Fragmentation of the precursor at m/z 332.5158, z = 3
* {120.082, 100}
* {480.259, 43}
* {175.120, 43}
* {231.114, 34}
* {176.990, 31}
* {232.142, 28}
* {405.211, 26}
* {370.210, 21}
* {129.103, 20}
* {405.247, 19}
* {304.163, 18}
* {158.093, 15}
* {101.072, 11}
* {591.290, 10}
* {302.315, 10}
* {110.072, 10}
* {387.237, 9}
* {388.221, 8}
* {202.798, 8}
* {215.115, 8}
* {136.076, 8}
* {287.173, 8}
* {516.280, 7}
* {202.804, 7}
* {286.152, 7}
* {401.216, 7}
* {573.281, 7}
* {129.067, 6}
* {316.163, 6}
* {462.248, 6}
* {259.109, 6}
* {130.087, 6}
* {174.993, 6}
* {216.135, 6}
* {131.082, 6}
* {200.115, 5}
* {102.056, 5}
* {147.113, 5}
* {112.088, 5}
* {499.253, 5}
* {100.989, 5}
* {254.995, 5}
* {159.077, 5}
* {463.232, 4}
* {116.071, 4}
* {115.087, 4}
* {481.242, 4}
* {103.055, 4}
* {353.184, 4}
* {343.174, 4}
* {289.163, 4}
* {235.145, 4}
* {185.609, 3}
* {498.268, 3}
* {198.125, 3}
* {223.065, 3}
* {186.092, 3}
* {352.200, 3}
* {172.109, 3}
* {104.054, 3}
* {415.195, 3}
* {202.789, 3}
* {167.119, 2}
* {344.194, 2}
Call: KSATQFTGR
Confidence in the match: secure, 99%
Elemental formula: C42H70N14O14; Precursor mass error: +6.0 ppm; Bonds covered: 6 of 8; Precursor neutral mass: 994.526 Da; Stretches of unproven order: K1-S2, F6-T7
Peak labels:
* {120.082, 100} immonium F
* {480.259, 43} y4+
* {175.120, 43} y1+
* {231.114, 34} ?
* {176.990, 31} ?
* {232.142, 28} y2+
* {405.211, 26} ?
* {370.210, 21} b4-H2O+
* {129.103, 20} ?
* {405.247, 19} ?
* {304.163, 18} ?
* {158.093, 15} y1-NH3+
* {101.072, 11} immonium Q
* {591.290, 10} y5-NH3+
* {302.315, 10} ?
* {110.072, 10} ?
* {387.237, 9} ?
* {388.221, 8} b4+
* {202.798, 8} ?
* {215.115, 8} y2-NH3+
* {136.076, 8} ?
* {287.173, 8} b3+
* {516.280, 7} b5+
* {202.804, 7} ?
* {286.152, 7} ?
* {401.216, 7} ?
* {573.281, 7} ?
* {129.067, 6} ?
* {316.163, 6} y3-NH3+
* {462.248, 6} y4-H2O+
* {259.109, 6} ?
* {130.087, 6} ?
* {174.993, 6} ?
* {216.135, 6} b2+
* {131.082, 6} SA-CO internal
* {200.115, 5} ?
* {102.056, 5} ?
* {147.113, 5} ?
* {112.088, 5} immonium R-NH3
* {499.253, 5} b5-NH3+
* {100.989, 5} ?
* {254.995, 5} ?
* {159.077, 5} SA internal
* {463.232, 4} y4-NH3+
* {116.071, 4} ?
* {115.087, 4} ?
* {481.242, 4} ?
* {103.055, 4} ?
* {353.184, 4} ?
* {343.174, 4} ?
* {289.163, 4} ?
* {235.145, 4} ?
* {185.609, 3} b4-H2O++
* {498.268, 3} b5-H2O+
* {198.125, 3} b2-H2O+
* {223.065, 3} ?
* {186.092, 3} ?
* {352.200, 3} ?
* {172.109, 3} ?
* {104.054, 3} ?
* {415.195, 3} ?
* {202.789, 3} ?
* {167.119, 2} ?
* {344.194, 2} ?

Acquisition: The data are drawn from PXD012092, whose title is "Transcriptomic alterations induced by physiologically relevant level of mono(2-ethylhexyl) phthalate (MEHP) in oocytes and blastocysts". Sample source (organism): Bos taurus. Recorded for this sample: material: in vitro matured oocytes (pool of 200). Protease: trypsin. Spectra from Q Exactive.